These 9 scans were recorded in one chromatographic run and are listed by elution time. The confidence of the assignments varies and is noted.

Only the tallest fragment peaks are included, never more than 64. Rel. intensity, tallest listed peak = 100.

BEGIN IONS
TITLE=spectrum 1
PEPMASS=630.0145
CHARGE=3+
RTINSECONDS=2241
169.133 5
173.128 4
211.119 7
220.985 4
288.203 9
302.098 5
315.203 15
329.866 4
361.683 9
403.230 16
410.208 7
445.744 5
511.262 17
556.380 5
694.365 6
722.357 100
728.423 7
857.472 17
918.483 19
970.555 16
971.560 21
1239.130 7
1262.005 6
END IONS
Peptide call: [+57.0215]-ARPEPNPVIEGDLKPAK
Confidence: 0.55
Other candidates: ARPE[+57.0215]PNPVIEGDLKPAK [0.15]
Ion assignments, assuming the first:
302.098 → int EGD
315.203 → y3
361.683 → b6++
410.208 → b7++
511.262 → b4
556.380 → y5
694.365 → a6
722.357 → b6
728.423 → y7
857.472 → y8
918.483 → b8
970.555 → y9

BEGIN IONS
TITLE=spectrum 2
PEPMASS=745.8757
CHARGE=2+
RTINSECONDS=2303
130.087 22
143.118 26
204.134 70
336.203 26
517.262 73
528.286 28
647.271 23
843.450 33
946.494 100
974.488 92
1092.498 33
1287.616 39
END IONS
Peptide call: [+57.0215]-ISNRPAFMPSEGK
Confidence: 0.35
Ion assignments:
130.087 → y1-NH3
143.118 → a1
204.134 → y2
517.262 → y5
528.286 → b4
843.450 → b7
946.494 → a8
974.488 → b8
1287.616 → b11

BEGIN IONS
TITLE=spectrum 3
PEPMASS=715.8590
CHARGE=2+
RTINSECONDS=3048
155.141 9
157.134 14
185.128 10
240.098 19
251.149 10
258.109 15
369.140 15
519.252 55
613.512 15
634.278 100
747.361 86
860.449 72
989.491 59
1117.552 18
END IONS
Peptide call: LAEQELLDSNE[+14.0157]R
Confidence: 0.85
Ion assignments:
157.134 → a2
185.128 → b2
240.098 → int EQ-H2O
258.109 → int EQ
519.252 → y4
634.278 → y5
747.361 → y6
860.449 → y7
989.491 → y8
1117.552 → y9

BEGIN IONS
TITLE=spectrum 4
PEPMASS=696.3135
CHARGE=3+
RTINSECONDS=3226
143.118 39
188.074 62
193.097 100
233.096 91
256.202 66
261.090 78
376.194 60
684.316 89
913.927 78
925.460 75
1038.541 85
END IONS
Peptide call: MEGDLNEMEIQLNH[+57.0215]SNR
Confidence: 0.40
Ion assignments:
233.096 → a2
261.090 → b2
376.194 → y3
684.316 → y5
913.927 → y15++
925.460 → y7
1038.541 → y8

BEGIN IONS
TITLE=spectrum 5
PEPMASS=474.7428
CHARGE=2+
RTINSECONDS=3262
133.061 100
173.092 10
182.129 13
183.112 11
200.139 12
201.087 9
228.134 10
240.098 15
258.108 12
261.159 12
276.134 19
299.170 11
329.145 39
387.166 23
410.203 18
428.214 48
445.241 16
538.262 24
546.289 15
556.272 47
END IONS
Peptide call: QVAEQFLN
Confidence: 0.98
Ion assignments:
133.061 → y1
173.092 → int AE-CO
200.139 → a2
201.087 → int AE
228.134 → b2
240.098 → int EQ-H2O
258.108 → int EQ
261.159 → int FL
276.134 → int QF
299.170 → b3
329.145 → int AEQ
410.203 → b4-H2O
428.214 → b4
538.262 → b5-H2O
556.272 → b5

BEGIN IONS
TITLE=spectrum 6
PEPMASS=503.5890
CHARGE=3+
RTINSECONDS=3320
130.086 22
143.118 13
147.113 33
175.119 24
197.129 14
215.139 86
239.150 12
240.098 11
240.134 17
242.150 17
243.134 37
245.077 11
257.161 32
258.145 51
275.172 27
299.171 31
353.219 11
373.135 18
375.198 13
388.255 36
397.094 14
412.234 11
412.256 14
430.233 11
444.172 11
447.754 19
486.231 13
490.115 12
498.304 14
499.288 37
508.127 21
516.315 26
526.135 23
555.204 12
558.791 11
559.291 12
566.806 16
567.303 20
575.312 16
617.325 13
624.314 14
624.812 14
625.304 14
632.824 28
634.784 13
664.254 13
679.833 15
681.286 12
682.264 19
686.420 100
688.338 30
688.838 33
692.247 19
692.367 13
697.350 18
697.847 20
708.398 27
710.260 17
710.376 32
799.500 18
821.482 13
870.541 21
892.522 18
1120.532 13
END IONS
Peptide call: IEDEQAIGIQLQK and an aluminium ion in place of three protons (+23.958 Da), position not fixed by the fragments
Confidence: 0.90
Ion assignments:
130.086 → y1-NH3
147.113 → y1
215.139 → a2
242.150 → int IQ
243.134 → b2
245.077 → int ED
257.161 → y2-H2O
258.145 → y2-NH3
275.172 → y2
299.171 → int GIQ
388.255 → y3
397.094 → int DE[+23.9581]Q
412.256 → int IGIQ
498.304 → y4-H2O
499.288 → y4-NH3
516.315 → y4
526.135 → int EDE[+23.9581]Q
567.303 → y10-H2O++
624.812 → y11-H2O++
625.304 → y11-NH3++
682.264 → a6
686.420 → y6
692.247 → b6-H2O
710.260 → b6
799.500 → y7
870.541 → y8

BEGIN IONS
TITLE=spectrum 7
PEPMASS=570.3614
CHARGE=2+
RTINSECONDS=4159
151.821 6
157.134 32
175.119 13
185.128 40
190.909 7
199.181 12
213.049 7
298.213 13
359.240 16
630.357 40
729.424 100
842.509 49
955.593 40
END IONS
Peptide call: ALLIVK[+27.9949]DAIR
Confidence: 0.90
Ion assignments:
157.134 → a2
175.119 → y1
185.128 → b2
298.213 → b3
359.240 → y3
630.357 → y5
729.424 → y6
842.509 → y7
955.593 → y8

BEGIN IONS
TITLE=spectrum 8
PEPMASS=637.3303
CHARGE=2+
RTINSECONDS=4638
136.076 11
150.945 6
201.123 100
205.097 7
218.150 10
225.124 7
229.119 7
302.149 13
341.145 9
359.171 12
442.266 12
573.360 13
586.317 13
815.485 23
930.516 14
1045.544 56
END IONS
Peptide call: DIDDLELT[+27.9949]LAK
Confidence: 0.85
Ion assignments:
201.123 → a2
218.150 → y2
229.119 → b2
442.266 → y4-H2O
573.360 → y5
815.485 → y7
930.516 → y8
1045.544 → y9

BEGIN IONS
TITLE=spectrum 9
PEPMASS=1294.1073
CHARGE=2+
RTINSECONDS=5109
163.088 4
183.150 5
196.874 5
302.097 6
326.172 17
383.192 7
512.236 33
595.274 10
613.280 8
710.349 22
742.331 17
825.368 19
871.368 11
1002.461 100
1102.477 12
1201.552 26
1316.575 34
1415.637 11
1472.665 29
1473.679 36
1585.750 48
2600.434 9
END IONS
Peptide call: LSSGEHVDYNVDVGIPLDGETEEL
Confidence: 0.90
Ion assignments:
302.097 → int DGE
326.172 → int PLD
383.192 → int PLDG
512.236 → int PLDGE
613.280 → int PLDGET
710.349 → b7
825.368 → b8
1002.461 → y9
1102.477 → b10
1201.552 → b11
1316.575 → b12
1415.637 → b13
1472.665 → b14
1473.679 → b14 13C
1585.750 → b15

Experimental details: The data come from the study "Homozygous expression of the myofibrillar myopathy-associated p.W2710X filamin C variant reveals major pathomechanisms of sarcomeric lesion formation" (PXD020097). Sampled organism(s): Mus musculus. Experimental condition: material: soleus muscle fiber sarcoplasm, laser-microdissected; extract: tryptic digest. Peptides were produced with trypsin as the protease. Which instrument? Q Exactive.